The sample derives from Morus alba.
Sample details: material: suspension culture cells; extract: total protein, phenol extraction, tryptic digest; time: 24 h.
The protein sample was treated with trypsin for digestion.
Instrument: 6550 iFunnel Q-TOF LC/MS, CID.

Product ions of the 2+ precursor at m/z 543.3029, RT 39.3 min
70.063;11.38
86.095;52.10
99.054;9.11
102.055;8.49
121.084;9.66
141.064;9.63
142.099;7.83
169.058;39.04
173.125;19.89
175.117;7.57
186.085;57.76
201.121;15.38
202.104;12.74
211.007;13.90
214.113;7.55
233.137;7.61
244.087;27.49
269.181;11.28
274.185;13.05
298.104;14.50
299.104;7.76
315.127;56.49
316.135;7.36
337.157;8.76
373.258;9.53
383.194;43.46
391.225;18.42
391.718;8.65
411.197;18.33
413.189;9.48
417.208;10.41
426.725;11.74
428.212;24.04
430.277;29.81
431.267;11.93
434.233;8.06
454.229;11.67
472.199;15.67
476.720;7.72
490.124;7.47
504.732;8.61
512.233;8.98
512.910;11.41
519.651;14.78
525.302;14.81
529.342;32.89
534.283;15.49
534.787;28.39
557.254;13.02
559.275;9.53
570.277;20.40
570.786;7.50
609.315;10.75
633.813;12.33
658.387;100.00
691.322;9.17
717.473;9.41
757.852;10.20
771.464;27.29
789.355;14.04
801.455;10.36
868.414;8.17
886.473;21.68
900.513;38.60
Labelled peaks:
658.387: y6
186.085: b2
315.127: b3
86.095: L/I immonium
169.058: b2-17
900.513: y8
529.342: y5
430.277: y4
534.787: precursor-17^2
771.464: y7
428.212: b4
534.283: precursor-18^2
298.104: b3-17
274.185: y2
557.254: b5
373.258: y3
102.055: E immonium
175.117: y1
Rank 1: ANEIEVGVVR (near certain, 99%)
Calculated mass: 1084.5877 Da; Backbone bonds with an ion: 8 of 9; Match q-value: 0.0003; Protein match: Proteasome subunit alpha type-6 (L484_008166, W9SHH6); Position in protein: 265-274; Neutral mass: 1084.591 Da